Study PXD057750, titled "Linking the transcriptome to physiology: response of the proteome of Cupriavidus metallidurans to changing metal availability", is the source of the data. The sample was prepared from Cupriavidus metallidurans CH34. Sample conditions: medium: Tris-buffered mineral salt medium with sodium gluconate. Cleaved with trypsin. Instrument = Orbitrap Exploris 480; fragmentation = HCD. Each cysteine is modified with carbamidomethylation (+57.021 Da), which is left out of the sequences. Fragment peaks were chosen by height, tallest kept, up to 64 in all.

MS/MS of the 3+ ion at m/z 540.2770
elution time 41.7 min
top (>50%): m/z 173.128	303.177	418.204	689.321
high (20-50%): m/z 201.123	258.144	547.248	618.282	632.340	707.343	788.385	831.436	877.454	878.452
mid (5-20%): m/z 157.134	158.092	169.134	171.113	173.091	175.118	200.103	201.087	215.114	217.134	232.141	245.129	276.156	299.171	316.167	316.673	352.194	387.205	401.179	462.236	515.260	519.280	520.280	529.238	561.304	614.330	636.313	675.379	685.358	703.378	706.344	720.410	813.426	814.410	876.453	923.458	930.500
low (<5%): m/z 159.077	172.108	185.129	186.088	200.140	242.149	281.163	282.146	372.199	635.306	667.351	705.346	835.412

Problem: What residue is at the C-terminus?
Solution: Arginine (R)

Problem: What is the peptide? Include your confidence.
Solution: KSTPFAAQVAAEN(+0.98)AGR
Confidence: near certain, 99%

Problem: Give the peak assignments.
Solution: {"y1": 175.118, "y2": 232.141, "y3": 303.177, "y4": 418.204, "y5": 547.248, "y6": 618.282, "y7": 689.321, "y8": 788.385, "b5": 561.304, "b6": 632.340, "b6^2": 316.673, "b7": 703.378, "b7^2": 352.194, "b8": 831.436, "b9": 930.500, "y1-NH3": 158.092, "y2-NH3": 215.114, "y4-NH3": 401.179, "y5-H2O": 529.238, "b3-H2O": 299.171, "b6-H2O": 614.330, "b7-H2O": 685.358, "b8-H2O": 813.426, "b8-NH3": 814.410, "a7": 675.379, "internal-VA": 171.113, "internal-AQ-CO": 172.108, "internal-AE-CO": 173.091, "internal-AQ": 200.103, "internal-AE": 201.087, "internal-PF-CO": 217.134, "internal-VAA": 242.149, "internal-PF": 245.129, "internal-PFA": 316.167, "internal-PFAA": 387.205, "internal-PFAAQ": 515.260}

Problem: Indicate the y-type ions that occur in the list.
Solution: y1, y2, y3, y4, y5, y6, y7 and y8.